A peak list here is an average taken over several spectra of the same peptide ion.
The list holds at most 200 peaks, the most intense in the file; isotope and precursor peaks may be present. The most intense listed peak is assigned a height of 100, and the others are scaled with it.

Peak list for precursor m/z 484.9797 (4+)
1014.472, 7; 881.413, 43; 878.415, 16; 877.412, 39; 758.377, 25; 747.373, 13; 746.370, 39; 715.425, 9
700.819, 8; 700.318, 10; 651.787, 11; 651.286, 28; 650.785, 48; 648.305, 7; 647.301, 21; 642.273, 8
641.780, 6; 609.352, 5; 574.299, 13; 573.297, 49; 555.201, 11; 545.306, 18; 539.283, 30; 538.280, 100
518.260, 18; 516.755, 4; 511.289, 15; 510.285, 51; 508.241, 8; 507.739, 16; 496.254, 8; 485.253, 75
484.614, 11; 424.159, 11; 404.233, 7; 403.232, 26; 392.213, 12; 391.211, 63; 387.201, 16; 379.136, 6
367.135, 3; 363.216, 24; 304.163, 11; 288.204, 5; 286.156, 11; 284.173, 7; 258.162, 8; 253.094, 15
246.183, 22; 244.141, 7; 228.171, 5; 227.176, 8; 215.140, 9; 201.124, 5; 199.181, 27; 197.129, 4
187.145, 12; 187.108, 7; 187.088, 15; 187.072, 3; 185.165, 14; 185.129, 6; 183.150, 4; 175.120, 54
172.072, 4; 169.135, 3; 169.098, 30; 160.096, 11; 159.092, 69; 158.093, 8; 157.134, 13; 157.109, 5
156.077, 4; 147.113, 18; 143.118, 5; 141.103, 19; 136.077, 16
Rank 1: RSFFVGNDHMVEDVER (confident, 99%)
Formula: C83H125N25O27S
Explained intensity: 54%
Order not fixed by the main ion series: R1-S2, G6-D8
Peak annotations: 175.12 (y_1 +R) | 304.16 (y_2 +E) | 403.23 (y_3 +V) | 518.26 (y_4 +D) | 647.30 (y_5 +E) | 746.37 (y_6 +V) | 877.41 (y_7 +M) | 1014.47 (y_8 +H) | 507.74 (y_8^2) | 650.79 (y_11^2 +GND) | 700.32 (y_12^2 +V) | 244.14 (b_2 +RS) | 391.21 (b_3 +F) | 538.28 (b_4 +F) | 157.11 (y_1-H2O) | 158.09 (y_1-NH3) | 286.16 (y_2-H2O) | 641.78 (y_11-H2O^2) | 642.27 (y_11-NH3^2) | 363.22 (a_3) | 510.29 (a_4) | 172.07 (internal GN) | 253.09 (internal DH) | 367.14 (internal NDH) | 424.16 (internal GNDH) | 392.21 (b_3 13C) | 404.23 (y_3 13C) | 508.24 (y_8^2 13C) | 511.29 (a_4 13C) | 539.28 (b_4 13C) | 648.31 (y_5 13C) | 651.29 (y_11^2 13C) | 651.79 (y_11^2 13C2) | 700.82 (y_12^2 13C) | 747.37 (y_6 13C) | 878.42 (y_7 13C)

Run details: Species of origin: Escherichia coli. The experiment used HCD for fragmentation.